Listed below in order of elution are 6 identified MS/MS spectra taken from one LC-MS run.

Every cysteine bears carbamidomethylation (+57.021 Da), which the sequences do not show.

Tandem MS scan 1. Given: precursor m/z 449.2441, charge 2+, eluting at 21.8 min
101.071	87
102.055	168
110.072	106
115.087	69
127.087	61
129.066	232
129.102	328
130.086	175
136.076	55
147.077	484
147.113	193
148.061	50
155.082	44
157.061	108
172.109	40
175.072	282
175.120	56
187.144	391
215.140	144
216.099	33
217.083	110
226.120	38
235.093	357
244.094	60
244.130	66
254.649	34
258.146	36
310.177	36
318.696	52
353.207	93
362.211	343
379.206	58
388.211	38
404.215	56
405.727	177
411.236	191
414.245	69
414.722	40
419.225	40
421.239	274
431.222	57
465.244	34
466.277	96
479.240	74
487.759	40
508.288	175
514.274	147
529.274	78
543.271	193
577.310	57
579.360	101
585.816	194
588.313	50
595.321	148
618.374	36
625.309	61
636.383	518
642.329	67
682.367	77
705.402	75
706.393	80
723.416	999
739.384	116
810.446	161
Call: SSSGIRYK
Certainty: 99%
Competing matches: nothing close
Matched peaks:
101.071	87	?
102.055	168	?
110.072	106	?
115.087	69	?
127.087	61	?
129.066	232	?
129.102	328	y1-H2O
130.086	175	y1-NH3
136.076	55	imm. Y
147.077	484	a2
147.113	193	y1
148.061	50	?
155.082	44	?
157.061	108	b2-H2O
172.109	40	?
175.072	282	b2
175.120	56	?
187.144	391	?
215.140	144	?
216.099	33	?
217.083	110	?
226.120	38	?
235.093	357	?
244.094	60	b3-H2O
244.130	66	?
254.649	34	?
258.146	36	int(SGI)
310.177	36	y2
318.696	52	y5^2+
353.207	93	y6-H2O^2+
362.211	343	y6^2+
379.206	58	?
388.211	38	?
404.215	56	?
405.727	177	y7^2+
411.236	191	?
414.245	69	int(SGIR)
414.722	40	?
419.225	40	?
421.239	274	?
431.222	57	?
465.244	34	?
466.277	96	y3
479.240	74	?
487.759	40	?
508.288	175	?
514.274	147	?
529.274	78	?
543.271	193	?
577.310	57	?
579.360	101	y4
585.816	194	?
588.313	50	b6
595.321	148	?
618.374	36	?
625.309	61	?
636.383	518	y5
642.329	67	?
682.367	77	?
705.402	75	y6-H2O
706.393	80	y6-NH3
723.416	999	y6
739.384	116	?
810.446	161	y7

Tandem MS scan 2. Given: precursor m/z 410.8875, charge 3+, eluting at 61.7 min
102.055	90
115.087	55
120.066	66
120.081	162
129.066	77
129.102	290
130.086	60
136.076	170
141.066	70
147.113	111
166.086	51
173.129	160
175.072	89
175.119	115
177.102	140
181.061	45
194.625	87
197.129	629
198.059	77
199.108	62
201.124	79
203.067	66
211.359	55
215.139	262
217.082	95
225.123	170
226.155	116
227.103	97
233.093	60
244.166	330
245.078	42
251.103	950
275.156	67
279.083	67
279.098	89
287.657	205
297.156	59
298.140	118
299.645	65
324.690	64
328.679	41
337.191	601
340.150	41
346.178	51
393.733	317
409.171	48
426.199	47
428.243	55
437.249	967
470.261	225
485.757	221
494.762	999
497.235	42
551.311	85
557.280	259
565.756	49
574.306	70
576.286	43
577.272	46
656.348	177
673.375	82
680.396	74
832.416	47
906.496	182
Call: Q[Deamidated]LDSIVGERGR
Certainty: 98%
Competing matches: nothing close
Matched peaks:
102.055	90	a1
115.087	55	?
120.066	66	?
120.081	162	?
129.066	77	?
129.102	290	?
130.086	60	?
136.076	170	?
141.066	70	?
147.113	111	?
166.086	51	?
173.129	160	int(SI-CO)
175.072	89	int(DS-CO)
175.119	115	y1
177.102	140	?
181.061	45	?
194.625	87	y3^2+
197.129	629	?
198.059	77	?
199.108	62	?
201.124	79	int(SI)
203.067	66	int(DS)
211.359	55	?
215.139	262	a2
217.082	95	?
225.123	170	b2-H2O
226.155	116	?
227.103	97	?
233.093	60	?
244.166	330	?
245.078	42	?
251.103	950	?
275.156	67	?
279.083	67	?
279.098	89	?
287.657	205	y5^2+
297.156	59	?
298.140	118	?
299.645	65	?
324.690	64	?
328.679	41	y6-NH3^2+
337.191	601	y6^2+
340.150	41	b3-H2O
346.178	51	?
393.733	317	y7^2+
409.171	48	?
426.199	47	?
428.243	55	y8-H2O^2+
437.249	967	y8^2+
470.261	225	?
485.757	221	y9-H2O^2+
494.762	999	y9^2+
497.235	42	?
551.311	85	?
557.280	259	y5-NH3
565.756	49	?
574.306	70	y5
576.286	43	?
577.272	46	?
656.348	177	y6-NH3
673.375	82	y6
680.396	74	?
832.416	47	?
906.496	182	?

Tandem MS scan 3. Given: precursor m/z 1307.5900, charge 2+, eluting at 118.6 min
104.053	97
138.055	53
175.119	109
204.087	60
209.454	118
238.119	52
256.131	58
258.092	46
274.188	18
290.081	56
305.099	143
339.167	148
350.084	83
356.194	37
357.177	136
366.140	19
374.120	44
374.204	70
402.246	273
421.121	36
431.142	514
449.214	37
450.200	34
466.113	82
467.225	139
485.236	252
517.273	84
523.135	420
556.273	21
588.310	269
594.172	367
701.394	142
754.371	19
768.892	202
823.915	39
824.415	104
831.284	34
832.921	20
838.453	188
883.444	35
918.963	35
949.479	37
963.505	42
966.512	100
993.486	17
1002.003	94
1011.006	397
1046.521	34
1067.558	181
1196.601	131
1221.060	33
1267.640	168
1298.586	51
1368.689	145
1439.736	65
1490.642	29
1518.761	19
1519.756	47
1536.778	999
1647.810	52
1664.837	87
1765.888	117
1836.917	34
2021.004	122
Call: [Carbamyl]-MMCGAPSATQPATAETQHIADQVR
Certainty: 90%
Competing matches: nothing close
Matched peaks:
104.053	97	imm. M
138.055	53	?
175.119	109	y1
204.087	60	?
209.454	118	?
238.119	52	int(APS-H2O)
256.131	58	int(APS)
258.092	46	?
274.188	18	y2
290.081	56	?
305.099	143	?
339.167	148	?
350.084	83	?
356.194	37	?
357.177	136	int(PSAT)
366.140	19	?
374.120	44	?
374.204	70	?
402.246	273	y3
421.121	36	?
431.142	514	?
449.214	37	?
450.200	34	?
466.113	82	?
467.225	139	?
485.236	252	int(PSATQ)
517.273	84	y4
523.135	420	?
556.273	21	?
588.310	269	y5
594.172	367	?
701.394	142	y6
754.371	19	?
768.892	202	y14^2+
823.915	39	y15-H2O^2+
824.415	104	y15-NH3^2+
831.284	34	?
832.921	20	y15^2+
838.453	188	y7
883.444	35	y16^2+
918.963	35	y17^2+
949.479	37	y8-NH3
963.505	42	?
966.512	100	y8
993.486	17	?
1002.003	94	y19-H2O^2+
1011.006	397	y19^2+
1046.521	34	y20^2+
1067.558	181	y9
1196.601	131	y10
1221.060	33	?
1267.640	168	y11
1298.586	51	precursor-H2O^2+
1368.689	145	y12
1439.736	65	y13
1490.642	29	?
1518.761	19	y14-H2O
1519.756	47	y14-NH3
1536.778	999	y14
1647.810	52	y15-NH3
1664.837	87	y15
1765.888	117	y16
1836.917	34	y17
2021.004	122	y19

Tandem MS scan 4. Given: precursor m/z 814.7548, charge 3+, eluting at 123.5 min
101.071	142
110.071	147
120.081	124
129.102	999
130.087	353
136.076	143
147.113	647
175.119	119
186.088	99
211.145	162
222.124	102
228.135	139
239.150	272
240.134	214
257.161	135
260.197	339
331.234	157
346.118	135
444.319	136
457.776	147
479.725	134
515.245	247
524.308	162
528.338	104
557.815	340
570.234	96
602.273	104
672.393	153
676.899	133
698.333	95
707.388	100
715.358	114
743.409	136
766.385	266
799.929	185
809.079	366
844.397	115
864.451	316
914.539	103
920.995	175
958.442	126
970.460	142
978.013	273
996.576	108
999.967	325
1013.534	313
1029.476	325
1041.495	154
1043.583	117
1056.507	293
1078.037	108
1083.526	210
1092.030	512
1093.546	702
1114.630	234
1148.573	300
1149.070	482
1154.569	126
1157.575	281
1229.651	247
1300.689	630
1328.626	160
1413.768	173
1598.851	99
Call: KQCANLQ[Deamidated]NAIADAEQRGELALK
Certainty: 99%
Competing matches: nothing close
Matched peaks:
101.071	142	imm. Q
110.071	147	?
120.081	124	b2-H2O^2+
129.102	999	y1-H2O
130.087	353	y1-NH3
136.076	143	?
147.113	647	y1
175.119	119	?
186.088	99	int(AN)
211.145	162	?
222.124	102	?
228.135	139	int(NL)
239.150	272	b2-H2O
240.134	214	b2-NH3
257.161	135	b2
260.197	339	y2
331.234	157	y3
346.118	135	int(CAN)
444.319	136	y4
457.776	147	y8^2+
479.725	134	b8^2+
515.245	247	b9^2+
524.308	162	?
528.338	104	?
557.815	340	y10^2+
570.234	96	?
602.273	104	b5
672.393	153	?
676.899	133	?
698.333	95	b6-NH3
707.388	100	y13^2+
715.358	114	b6
743.409	136	?
766.385	266	?
799.929	185	y15^2+
809.079	366	precursor-NH3^3+
844.397	115	b7
864.451	316	y16^2+
914.539	103	y8
920.995	175	y17^2+
958.442	126	b8
970.460	142	?
978.013	273	y18^2+
996.576	108	?
999.967	325	b18^2+
1013.534	313	y19^2+
1029.476	325	b9
1041.495	154	?
1043.583	117	y9
1056.507	293	b19^2+
1078.037	108	?
1083.526	210	b20-NH3^2+
1092.030	512	b20^2+
1093.546	702	y20^2+
1114.630	234	y10
1148.573	300	b21^2+
1149.070	482	y21-NH3^2+
1154.569	126	?
1157.575	281	y21^2+
1229.651	247	y11
1300.689	630	y12
1328.626	160	b12
1413.768	173	y13
1598.851	99	y15

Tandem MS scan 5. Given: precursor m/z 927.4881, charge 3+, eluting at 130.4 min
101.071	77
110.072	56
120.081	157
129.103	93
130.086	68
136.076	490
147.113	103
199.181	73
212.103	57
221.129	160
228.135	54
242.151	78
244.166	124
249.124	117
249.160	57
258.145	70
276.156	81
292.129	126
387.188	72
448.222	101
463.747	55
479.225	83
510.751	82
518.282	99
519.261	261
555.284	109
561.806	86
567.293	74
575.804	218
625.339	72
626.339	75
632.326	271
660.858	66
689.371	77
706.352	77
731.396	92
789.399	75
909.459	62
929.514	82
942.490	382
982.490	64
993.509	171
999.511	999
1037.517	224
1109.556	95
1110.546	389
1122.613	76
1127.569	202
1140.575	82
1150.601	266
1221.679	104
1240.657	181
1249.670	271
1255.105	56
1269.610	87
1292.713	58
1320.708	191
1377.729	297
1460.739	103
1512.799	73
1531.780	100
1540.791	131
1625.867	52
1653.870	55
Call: TFYLRNNQLVAGYLQGPNVNLEEK
Certainty: 99%
Competing matches: nothing close
Matched peaks:
101.071	77	imm. Q
110.072	56	?
120.081	157	imm. F
129.103	93	y1-H2O
130.086	68	y1-NH3
136.076	490	imm. Y
147.113	103	y1
199.181	73	?
212.103	57	int(PN)
221.129	160	a2
228.135	54	int(NL)
242.151	78	int(QL)
244.166	124	?
249.124	117	b2
249.160	57	?
258.145	70	y2-H2O
276.156	81	y2
292.129	126	int(AGY)
387.188	72	y3-H2O
448.222	101	?
463.747	55	?
479.225	83	?
510.751	82	b8-NH3^2+
518.282	99	y4
519.261	261	b8^2+
555.284	109	y10-H2O^2+
561.806	86	?
567.293	74	b9-NH3^2+
575.804	218	b9^2+
625.339	72	b10^2+
626.339	75	?
632.326	271	y5
660.858	66	b11^2+
689.371	77	b12^2+
706.352	77	?
731.396	92	y6
789.399	75	?
909.459	62	b7
929.514	82	?
942.490	382	y8
982.490	64	y9-NH3
993.509	171	?
999.511	999	y9
1037.517	224	b8
1109.556	95	y10-H2O
1110.546	389	y10-NH3
1122.613	76	a9
1127.569	202	y10
1140.575	82	?
1150.601	266	b9
1221.679	104	a10
1240.657	181	y11
1249.670	271	b10
1255.105	56	?
1269.610	87	?
1292.713	58	a11
1320.708	191	b11
1377.729	297	b12
1460.739	103	y13
1512.799	73	a13
1531.780	100	y14
1540.791	131	b13
1625.867	52	?
1653.870	55	b14

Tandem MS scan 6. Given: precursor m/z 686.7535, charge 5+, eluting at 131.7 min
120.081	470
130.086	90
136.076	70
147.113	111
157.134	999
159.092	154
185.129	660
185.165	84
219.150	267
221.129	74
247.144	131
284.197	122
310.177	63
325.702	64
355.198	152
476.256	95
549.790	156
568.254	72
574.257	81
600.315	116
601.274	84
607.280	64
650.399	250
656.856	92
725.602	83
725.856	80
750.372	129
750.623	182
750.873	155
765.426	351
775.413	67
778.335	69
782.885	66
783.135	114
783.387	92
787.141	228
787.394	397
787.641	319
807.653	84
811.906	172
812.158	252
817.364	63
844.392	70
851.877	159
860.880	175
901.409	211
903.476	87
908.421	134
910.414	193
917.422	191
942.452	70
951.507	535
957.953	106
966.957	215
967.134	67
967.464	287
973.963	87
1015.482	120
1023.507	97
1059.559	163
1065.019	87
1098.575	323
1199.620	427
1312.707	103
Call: ALVFVDNHDNQRGHGAGGASILTFWDARLYK via the M+1 peak
Certainty: 90%
Competing matches: nothing close
Matched peaks:
120.081	470	imm. F
130.086	90	y1-NH3
136.076	70	imm. Y
147.113	111	y1
157.134	999	a2
159.092	154	imm. W
185.129	660	b2
185.165	84	?
219.150	267	int(VF-CO)
221.129	74	?
247.144	131	int(VF)
284.197	122	b3
310.177	63	y2
325.702	64	y5^2+
355.198	152	?
476.256	95	y7^2+
549.790	156	y8^2+
568.254	72	?
574.257	81	?
600.315	116	y9^2+
601.274	84	?
607.280	64	?
650.399	250	y5
656.856	92	y10^2+
725.602	83	?
725.856	80	?
750.372	129	?
750.623	182	?
750.873	155	?
765.426	351	y6
775.413	67	?
778.335	69	?
782.885	66	?
783.135	114	?
783.387	92	?
787.141	228	?
787.394	397	?
787.641	319	?
807.653	84	?
811.906	172	?
812.158	252	?
817.364	63	?
844.392	70	?
851.877	159	?
860.880	175	?
901.409	211	?
903.476	87	?
908.421	134	?
910.414	193	?
917.422	191	?
942.452	70	?
951.507	535	y7
957.953	106	?
966.957	215	?
967.134	67	y26^3+
967.464	287	y26^3+ iso1
973.963	87	?
1015.482	120	?
1023.507	97	?
1059.559	163	?
1065.019	87	?
1098.575	323	y8
1199.620	427	y9
1312.707	103	y10

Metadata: Biological source: Homo sapiens. Sample conditions: material: stimulated saliva; extract: LysC and trypsin digest; method: nano-LC C18 reversed phase, Q Exactive HF, top12 DDA HCD. enzyme=trypsin. Method used for fragmentation: HCD.